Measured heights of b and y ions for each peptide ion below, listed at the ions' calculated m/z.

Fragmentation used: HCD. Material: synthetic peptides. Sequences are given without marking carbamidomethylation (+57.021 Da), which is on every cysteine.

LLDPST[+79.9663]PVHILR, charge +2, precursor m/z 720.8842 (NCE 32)
m_z:175.119 i:18 assignment:y1
m_z:227.175 i:17 assignment:b2
m_z:288.203 i:13 assignment:y2
m_z:342.202 i:21 assignment:b3
m_z:367.737 i:7 assignment:y6^2
m_z:401.287 i:11 assignment:y3
m_z:538.346 i:22 assignment:y4
m_z:550.287 i:100 assignment:y9^2
m_z:607.800 i:21 assignment:y10^2
m_z:734.467 i:83 assignment:y6
m_z:1099.566 i:25 assignment:y9
m_z:1214.593 i:9 assignment:y10

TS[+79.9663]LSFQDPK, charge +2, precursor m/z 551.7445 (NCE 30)
m_z:147.113 i:6 assignment:y1
m_z:244.166 i:100 assignment:y2
m_z:269.053 i:4 assignment:b2
m_z:359.193 i:5 assignment:y3
m_z:487.251 i:7 assignment:y4
m_z:634.320 i:15 assignment:y5
m_z:721.352 i:53 assignment:y6
m_z:834.436 i:6 assignment:y7

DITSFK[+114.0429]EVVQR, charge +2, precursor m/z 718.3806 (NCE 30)
m_z:175.119 i:32 assignment:y1
m_z:229.118 i:72 assignment:b2
m_z:303.178 i:52 assignment:y2
m_z:330.166 i:31 assignment:b3
m_z:402.246 i:65 assignment:y3
m_z:417.198 i:7 assignment:b4
m_z:436.751 i:20 assignment:y6^2
m_z:501.314 i:40 assignment:y4
m_z:510.285 i:52 assignment:y7^2
m_z:553.801 i:47 assignment:y8^2
m_z:564.266 i:3 assignment:b5
m_z:604.325 i:100 assignment:y9^2
m_z:630.357 i:98 assignment:y5
m_z:660.867 i:24 assignment:y10^2
m_z:806.404 i:15 assignment:b6
m_z:872.495 i:95 assignment:y6
m_z:935.447 i:5 assignment:b7
m_z:1019.563 i:65 assignment:y7
m_z:1034.515 i:7 assignment:b8
m_z:1106.595 i:87 assignment:y8
m_z:1133.584 i:4 assignment:b9
m_z:1207.643 i:59 assignment:y9
m_z:1261.642 i:1 assignment:b10

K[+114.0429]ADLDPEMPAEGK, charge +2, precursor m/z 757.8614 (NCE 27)
m_z:147.113 i:3 assignment:y1
m_z:204.134 i:17 assignment:y2
m_z:314.182 i:21 assignment:b2
m_z:333.177 i:8 assignment:y3
m_z:404.214 i:4 assignment:y4
m_z:429.209 i:18 assignment:b3
m_z:501.267 i:81 assignment:y5
m_z:542.293 i:18 assignment:b4
m_z:632.307 i:17 assignment:y6
m_z:657.320 i:50 assignment:b5
m_z:761.350 i:3 assignment:y7
m_z:858.403 i:100 assignment:y8
m_z:883.416 i:8 assignment:b7
m_z:973.430 i:30 assignment:y9
m_z:1014.456 i:29 assignment:b8
m_z:1086.514 i:16 assignment:y10
m_z:1182.546 i:3 assignment:b10
m_z:1201.541 i:36 assignment:y11
m_z:1272.578 i:12 assignment:y12
m_z:1311.589 i:7 assignment:b11
m_z:1368.610 i:1 assignment:b12

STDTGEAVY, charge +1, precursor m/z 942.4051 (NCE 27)
m_z:182.081 i:7 assignment:y1
m_z:189.087 i:5 assignment:b2
m_z:281.150 i:6 assignment:y2
m_z:304.114 i:8 assignment:b3
m_z:352.187 i:2 assignment:y3
m_z:405.162 i:27 assignment:b4
m_z:462.183 i:12 assignment:b5
m_z:481.229 i:2 assignment:y4
m_z:591.226 i:44 assignment:b6
m_z:639.298 i:3 assignment:y6
m_z:662.263 i:100 assignment:b7
m_z:754.325 i:2 assignment:y7
m_z:761.331 i:67 assignment:b8